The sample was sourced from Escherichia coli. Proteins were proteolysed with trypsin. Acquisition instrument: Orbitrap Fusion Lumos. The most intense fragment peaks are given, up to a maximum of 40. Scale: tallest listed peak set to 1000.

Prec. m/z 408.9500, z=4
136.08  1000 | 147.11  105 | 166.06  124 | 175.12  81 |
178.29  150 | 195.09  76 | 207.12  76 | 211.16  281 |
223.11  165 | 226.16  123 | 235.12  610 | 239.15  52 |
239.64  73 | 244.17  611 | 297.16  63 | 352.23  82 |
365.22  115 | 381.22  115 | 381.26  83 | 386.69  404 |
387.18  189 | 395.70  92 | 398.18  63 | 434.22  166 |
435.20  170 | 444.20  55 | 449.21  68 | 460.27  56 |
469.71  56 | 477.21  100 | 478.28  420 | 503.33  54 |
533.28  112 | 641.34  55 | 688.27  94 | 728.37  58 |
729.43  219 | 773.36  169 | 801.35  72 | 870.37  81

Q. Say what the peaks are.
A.
immonium Y	136.08
y1	147.11
internal-HG	195.09
internal-PH-CO	207.12
y2-H2O	226.16
internal-PH	235.12
y4++	239.64
y2	244.17
y3	381.22
internal-YPH	398.18
b9-H2O++	444.20
a4	449.21
y4-H2O	460.27
b4	477.21
y4	478.28
y5	641.34
b7-NH3	688.27
y6	728.37
b8-NH3	801.35

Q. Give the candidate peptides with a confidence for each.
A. (-17.03)-QEVHGNGLSSYPHPK
Probability: 0.99